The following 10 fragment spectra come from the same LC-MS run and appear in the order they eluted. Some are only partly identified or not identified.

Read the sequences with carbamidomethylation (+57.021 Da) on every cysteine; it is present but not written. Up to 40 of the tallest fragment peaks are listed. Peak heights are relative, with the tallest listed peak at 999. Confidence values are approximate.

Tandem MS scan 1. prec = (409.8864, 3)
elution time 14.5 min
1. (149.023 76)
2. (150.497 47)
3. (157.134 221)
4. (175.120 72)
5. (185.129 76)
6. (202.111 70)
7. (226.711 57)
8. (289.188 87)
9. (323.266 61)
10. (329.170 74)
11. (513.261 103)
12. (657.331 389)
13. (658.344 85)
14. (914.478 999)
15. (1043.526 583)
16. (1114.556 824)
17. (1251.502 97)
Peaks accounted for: 175.120 [y1 +R], 657.331 [y7], 329.170 [y7 2+], 914.478 [y9 +TR], 1043.526 [y10 +E], 1114.556 [y11 +A], 185.129 [b2 +LA], 513.261 [y10-H2O 2+], 157.134 [a2]
Likeliest peptide: LAETRPEAAGGR
How sure: probable
Error: +0.5 ppm; Cleavages seen: 5 of 11; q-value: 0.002; From protein: ATP-citrate synthase (ACA1_058740, L8GXB0)

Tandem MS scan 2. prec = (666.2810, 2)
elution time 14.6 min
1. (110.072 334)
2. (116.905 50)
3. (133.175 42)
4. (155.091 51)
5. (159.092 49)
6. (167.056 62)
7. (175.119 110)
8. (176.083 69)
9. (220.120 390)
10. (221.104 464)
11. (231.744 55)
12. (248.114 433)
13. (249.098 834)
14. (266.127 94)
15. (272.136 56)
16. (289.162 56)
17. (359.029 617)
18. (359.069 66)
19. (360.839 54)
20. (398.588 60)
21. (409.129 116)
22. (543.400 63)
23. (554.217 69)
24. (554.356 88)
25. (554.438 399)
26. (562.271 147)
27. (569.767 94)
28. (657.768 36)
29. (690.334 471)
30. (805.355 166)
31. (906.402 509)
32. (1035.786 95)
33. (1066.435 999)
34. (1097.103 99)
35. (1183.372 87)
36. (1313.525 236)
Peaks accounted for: 175.119 [y1 +R], 289.162 [y2 +N], 562.271 [y4 +SW], 690.334 [y5 +Q], 805.355 [y6 +D], 906.402 [y7 +T], 1066.435 [y8 +C], 266.127 [b2 +QH], 272.136 [y2-NH3], 248.114 [b2-H2O], 249.098 [b2-NH3], 409.129 [b3-NH3], 657.768 [precursor-NH3 2+], 110.072 [Imm-H], 159.092 [Imm-W]
Likeliest peptide: QHCTDQSWNR
How sure: confident
Error: +0.1 ppm; Cleavages seen: 7 of 9; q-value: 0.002

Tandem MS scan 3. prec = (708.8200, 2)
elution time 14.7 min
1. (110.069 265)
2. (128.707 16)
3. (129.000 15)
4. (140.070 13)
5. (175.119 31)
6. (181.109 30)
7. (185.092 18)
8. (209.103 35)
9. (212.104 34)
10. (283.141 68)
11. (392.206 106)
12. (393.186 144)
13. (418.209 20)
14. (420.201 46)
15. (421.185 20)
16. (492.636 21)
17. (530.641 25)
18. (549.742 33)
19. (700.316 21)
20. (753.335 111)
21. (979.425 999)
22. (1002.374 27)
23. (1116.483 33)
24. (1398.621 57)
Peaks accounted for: 175.119 [y1 +R], 753.335 [y6], 979.425 [y8 +PE], 1116.483 [y9 +H], 418.209 [y3-NH3], 549.742 [y9-H2O 2+], 212.104 [b2-H2O], 283.141 [b3-H2O], 420.201 [b4-H2O], 421.185 [b4-NH3], 700.316 [precursor-NH3 2+], 181.109 [int. AH-CO], 209.103 [int. AH], 110.069 [Imm-H]
Likeliest peptide: QTAHPESACPYR
How sure: probable
Error: +0.2 ppm; Cleavages seen: 4 of 11; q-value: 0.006; From protein: Zinc finger protein (ACA1_066080, L8GXW3)

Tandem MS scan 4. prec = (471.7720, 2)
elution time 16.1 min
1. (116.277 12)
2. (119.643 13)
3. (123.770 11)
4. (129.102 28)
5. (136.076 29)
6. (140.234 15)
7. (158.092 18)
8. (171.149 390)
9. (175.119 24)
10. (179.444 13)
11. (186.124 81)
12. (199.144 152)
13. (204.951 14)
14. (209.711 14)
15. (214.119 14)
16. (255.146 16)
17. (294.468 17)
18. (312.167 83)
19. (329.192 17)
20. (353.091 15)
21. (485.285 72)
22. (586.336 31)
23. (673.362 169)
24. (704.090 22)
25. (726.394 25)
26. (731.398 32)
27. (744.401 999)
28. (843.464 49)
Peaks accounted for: 175.119 [y1 +R], 329.192 [y3 +GP], 485.285 [y5 +GV], 586.336 [y6 +T], 673.362 [y7 +S], 744.401 [y8 +A], 843.464 [y9 +V], 199.144 [b2 +VV], 158.092 [y1-NH3], 255.146 [y2-NH3], 312.167 [y3-NH3], 726.394 [y8-H2O], 171.149 [a2], 214.119 [int. GVG]
Likeliest peptide: VVASTGVGPR
How sure: confident
Error: +0.0 ppm; Cleavages seen: 7 of 9; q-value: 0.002; From protein: Calciumbinding mitochondrial carrier protein (ACA1_236650, L8H1J4)

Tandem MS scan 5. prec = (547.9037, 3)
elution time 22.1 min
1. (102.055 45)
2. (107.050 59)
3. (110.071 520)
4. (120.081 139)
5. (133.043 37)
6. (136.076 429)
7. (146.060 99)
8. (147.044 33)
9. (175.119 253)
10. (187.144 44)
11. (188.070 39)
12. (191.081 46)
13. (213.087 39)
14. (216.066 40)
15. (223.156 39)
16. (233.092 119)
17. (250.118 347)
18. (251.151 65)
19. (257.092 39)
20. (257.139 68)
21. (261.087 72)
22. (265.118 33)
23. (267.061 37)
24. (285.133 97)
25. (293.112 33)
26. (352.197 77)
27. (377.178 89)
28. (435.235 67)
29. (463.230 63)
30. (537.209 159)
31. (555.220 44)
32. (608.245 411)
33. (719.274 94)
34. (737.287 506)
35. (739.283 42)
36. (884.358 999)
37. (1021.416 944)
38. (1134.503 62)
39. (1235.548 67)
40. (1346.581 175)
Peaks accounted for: 175.119 [y1 +R], 377.178 [y3 +SD], 537.209 [y4 +C], 608.245 [y5 +A], 737.287 [y6 +E], 884.358 [y7 +F], 1021.416 [y8 +H], 1134.503 [y9 +L], 1235.548 [y10 +T], 719.274 [y6-H2O], 1346.581 [y11-H2O], 261.087 [b2-NH3], 250.118 [a2], 223.156 [int. LH-CO], 251.151 [int. LH], 257.139 [int. HF-CO], 265.118 [int. YE-CO], 285.133 [int. HF], 293.112 [int. YE], 352.197 [int. TLH], 102.055 [Imm-E], 110.071 [Imm-H], 120.081 [Imm-F], 133.043 [Imm-C(cam)], 136.076 [Imm-Y]
Likeliest peptide: NYETLHFEACSDR
How sure: confident
Error: +0.2 ppm; Cleavages seen: 9 of 12; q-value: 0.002; From protein: Zinc finger protein (ACA1_066080, L8GXW3)

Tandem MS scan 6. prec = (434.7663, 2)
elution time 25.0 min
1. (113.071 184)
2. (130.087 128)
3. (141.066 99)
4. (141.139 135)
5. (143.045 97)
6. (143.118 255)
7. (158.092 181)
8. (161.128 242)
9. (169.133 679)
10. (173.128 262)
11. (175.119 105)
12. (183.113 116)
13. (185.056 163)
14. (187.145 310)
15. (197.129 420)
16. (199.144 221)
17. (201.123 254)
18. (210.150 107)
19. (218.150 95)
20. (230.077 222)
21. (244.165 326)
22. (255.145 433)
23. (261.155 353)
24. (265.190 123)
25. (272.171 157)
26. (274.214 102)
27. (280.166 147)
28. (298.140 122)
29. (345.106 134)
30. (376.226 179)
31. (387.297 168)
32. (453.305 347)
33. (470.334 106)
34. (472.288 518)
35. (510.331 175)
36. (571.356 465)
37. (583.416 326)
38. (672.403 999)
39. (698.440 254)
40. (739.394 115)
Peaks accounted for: 175.119 [y1 +R], 272.171 [y2 +P], 472.288 [y4 +SL], 158.092 [y1-NH3], 255.145 [y2-NH3]
Likeliest peptide: (ac)-QLLSLPR
How sure: probable
Error: +0.3 ppm; Cleavages seen: 3 of 6; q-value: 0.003; From protein: F-box domain containing protein (ACA1_366140, L8GMM3)

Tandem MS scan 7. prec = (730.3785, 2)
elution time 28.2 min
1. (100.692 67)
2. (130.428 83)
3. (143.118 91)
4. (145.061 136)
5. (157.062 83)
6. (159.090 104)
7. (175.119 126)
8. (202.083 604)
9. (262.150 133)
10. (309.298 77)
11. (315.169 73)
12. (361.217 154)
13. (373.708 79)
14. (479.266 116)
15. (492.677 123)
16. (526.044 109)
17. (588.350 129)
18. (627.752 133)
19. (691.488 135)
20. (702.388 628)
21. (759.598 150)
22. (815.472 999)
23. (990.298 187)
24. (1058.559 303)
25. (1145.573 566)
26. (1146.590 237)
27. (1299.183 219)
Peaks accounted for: 175.119 [y1 +R], 262.150 [y2 +S], 361.217 [y3 +V], 588.350 [y5 +NI], 702.388 [y6 +N], 815.472 [y7 +L], 1058.559 [y9 +NE], 1145.573 [y10 +S], 145.061 [b2 +SG], 202.083 [b3 +G], 315.169 [b4 +L]
Likeliest peptide: SGGLSNELNNIVSR
How sure: confident
Error: -0.2 ppm; Cleavages seen: 10 of 13; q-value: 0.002; From protein: ATP-citrate synthase (ACA1_058740, L8GXB0)

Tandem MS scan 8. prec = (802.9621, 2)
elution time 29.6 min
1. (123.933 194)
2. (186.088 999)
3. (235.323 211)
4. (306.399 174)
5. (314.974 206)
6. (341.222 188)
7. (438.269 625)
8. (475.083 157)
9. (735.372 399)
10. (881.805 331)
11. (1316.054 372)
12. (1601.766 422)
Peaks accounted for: 341.222 [y3 +PPK], 438.269 [y4 +P], 186.088 [b2 +GQ]
Likeliest peptide: GQVIDWNLIKPPPK
How sure: possible

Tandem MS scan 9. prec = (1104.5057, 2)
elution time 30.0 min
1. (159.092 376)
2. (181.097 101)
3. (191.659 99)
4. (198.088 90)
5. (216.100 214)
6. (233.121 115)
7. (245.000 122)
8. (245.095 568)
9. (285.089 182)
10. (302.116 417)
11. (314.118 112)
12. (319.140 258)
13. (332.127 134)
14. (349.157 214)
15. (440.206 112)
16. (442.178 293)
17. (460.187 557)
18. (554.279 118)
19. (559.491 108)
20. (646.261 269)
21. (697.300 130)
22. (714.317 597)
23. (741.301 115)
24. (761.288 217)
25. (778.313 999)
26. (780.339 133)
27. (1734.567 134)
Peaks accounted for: nothing assigned
Likeliest peptide: no reliable match

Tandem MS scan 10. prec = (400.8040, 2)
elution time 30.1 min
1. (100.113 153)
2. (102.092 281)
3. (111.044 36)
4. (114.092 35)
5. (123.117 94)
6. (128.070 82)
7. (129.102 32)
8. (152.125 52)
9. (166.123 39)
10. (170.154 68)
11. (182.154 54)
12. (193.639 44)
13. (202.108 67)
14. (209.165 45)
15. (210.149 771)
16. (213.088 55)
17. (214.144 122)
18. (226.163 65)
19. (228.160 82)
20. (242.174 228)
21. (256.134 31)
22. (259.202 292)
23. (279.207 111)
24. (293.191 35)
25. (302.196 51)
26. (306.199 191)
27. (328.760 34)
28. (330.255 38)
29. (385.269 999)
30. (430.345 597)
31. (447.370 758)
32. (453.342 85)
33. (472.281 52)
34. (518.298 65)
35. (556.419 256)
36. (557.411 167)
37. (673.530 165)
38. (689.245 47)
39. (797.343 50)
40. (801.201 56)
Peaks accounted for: nothing assigned
Likeliest peptide: unknown

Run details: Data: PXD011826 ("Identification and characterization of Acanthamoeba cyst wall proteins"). The sample was prepared from Acanthamoeba castellanii str. Neff. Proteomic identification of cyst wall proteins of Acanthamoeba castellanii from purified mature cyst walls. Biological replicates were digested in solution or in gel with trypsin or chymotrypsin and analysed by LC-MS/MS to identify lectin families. Sample details: strain: Neff; material: purified mature cyst walls. Protease: trypsin.